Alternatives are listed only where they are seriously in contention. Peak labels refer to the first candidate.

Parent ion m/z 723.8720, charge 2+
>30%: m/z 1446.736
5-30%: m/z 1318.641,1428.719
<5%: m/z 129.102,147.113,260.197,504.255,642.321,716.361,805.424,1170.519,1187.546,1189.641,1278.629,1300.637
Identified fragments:
  147.113 y(1)
  260.197 y(2)
  805.424 y(6)
  1189.641 y(9)
  642.321 b(6)
  1187.546 b(10)
  1300.637 b(11)
  129.102 y(1)-18
  1170.519 b(10)-17
  1446.736 precursor
Hits:
1. AGELRDREMELK	fairly confident, 90%
Molecular formula: C59H103N19O21S
Monoisotopic mass: 1445.7297 Da
Precursor mass error: -0.1 ppm
Share of listed intensity explained: 76%
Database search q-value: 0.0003
Protein: Clp R domain-containing protein (LOC100825356, I1ITH3)
Protein positions: 529-540
Observed mass: 1445.729 Da

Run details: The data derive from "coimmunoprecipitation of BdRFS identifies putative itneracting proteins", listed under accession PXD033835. The analysed material came from Brachypodium distachyon. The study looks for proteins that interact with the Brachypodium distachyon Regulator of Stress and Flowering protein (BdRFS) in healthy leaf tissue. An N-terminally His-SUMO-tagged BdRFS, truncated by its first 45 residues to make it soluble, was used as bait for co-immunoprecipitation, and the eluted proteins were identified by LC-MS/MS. Sample details: material: leaf; health: healthy; extract: co-immunoprecipitation eluate, in-gel trypsin digest. The proteins were cleaved with trypsin. Instrument: Q Exactive HF. The peak lists were processed by MaxQuant, which moves fragments of known charge to their 1+ m/z.